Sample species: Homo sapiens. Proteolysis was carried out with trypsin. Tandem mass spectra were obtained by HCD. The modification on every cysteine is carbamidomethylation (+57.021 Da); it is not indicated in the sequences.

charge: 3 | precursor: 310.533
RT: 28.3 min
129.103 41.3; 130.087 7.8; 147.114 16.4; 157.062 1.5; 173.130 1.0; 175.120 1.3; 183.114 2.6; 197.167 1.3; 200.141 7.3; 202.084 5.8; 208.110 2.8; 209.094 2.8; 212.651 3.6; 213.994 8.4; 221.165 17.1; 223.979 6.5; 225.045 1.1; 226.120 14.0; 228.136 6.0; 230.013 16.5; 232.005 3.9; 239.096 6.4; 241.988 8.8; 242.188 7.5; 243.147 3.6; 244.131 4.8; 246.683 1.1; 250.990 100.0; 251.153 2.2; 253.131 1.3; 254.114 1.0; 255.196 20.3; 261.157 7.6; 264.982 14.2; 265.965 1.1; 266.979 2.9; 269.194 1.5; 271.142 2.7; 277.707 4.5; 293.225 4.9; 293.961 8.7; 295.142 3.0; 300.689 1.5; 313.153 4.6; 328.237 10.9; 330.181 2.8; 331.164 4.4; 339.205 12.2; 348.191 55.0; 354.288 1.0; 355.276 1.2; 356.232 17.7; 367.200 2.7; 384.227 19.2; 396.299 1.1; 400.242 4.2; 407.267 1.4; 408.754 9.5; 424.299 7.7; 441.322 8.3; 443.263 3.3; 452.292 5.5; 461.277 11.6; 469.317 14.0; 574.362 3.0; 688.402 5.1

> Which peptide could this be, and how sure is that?
IKNILSNK
Chance of being right: 99%
Close rivals: n/a

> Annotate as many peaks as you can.
y_1 147.114 | y_2 261.157 | y_3 348.191 | y_4 461.277 | y_5 574.362 | y_6 688.402 | y_7^2 408.754 | b_2 242.188 | b_3 356.232 | b_4 469.317 | y_1-H2O 129.103 | y_1-NH3 130.087 | y_2-H2O 243.147 | y_2-NH3 244.131 | y_3-H2O 330.181 | y_3-NH3 331.164 | y_4-H2O 443.263 | y_7-NH3^2 400.242 | b_3-NH3 339.205 | b_4-NH3 452.292 | a_3 328.237 | a_4 441.322

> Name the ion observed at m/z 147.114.
Assignment for m/z 147.114: y_1, i.e. the last residue (K), charge 1+.